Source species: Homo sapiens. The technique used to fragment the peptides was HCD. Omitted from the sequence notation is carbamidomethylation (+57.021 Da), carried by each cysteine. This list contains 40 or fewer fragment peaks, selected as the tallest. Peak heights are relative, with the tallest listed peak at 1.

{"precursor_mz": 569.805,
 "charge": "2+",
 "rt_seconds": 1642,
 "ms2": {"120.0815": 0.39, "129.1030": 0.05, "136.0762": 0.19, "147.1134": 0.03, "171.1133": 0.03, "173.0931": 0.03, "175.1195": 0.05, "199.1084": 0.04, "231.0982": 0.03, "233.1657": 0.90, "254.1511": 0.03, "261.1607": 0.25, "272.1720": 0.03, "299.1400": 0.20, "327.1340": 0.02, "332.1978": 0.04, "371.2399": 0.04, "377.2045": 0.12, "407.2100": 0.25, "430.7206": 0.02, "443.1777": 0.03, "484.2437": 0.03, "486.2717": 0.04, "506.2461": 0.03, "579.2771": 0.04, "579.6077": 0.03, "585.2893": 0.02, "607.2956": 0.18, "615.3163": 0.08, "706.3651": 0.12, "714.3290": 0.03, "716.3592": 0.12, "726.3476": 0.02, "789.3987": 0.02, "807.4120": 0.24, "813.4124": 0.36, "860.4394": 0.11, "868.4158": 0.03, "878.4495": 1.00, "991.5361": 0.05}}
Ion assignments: imm F (120.0815), y1-H2O (129.1030), y1 (147.1134), int. AT (173.0931), int. TE (231.0982), a2 (233.1657), b2 (261.1607), b3 (332.1978), y3 (377.2045), y8-H2O++ (430.7206), y4 (506.2461), y5 (607.2956), y6 (706.3651), y7-H2O (789.3987), y7 (807.4120), y8-H2O (860.4394), y8 (878.4495), y9 (991.5361)
Top hit: FIATVTETEK
Confidence: 0.99
Modified residues: none
Elemental formula: C51H83N11O18
Calculated monoisotopic mass: 1137.5918 Da
Share of listed intensity explained: 68%
Neutral mass: 1137.595 Da
Order taken from the database: T8-E9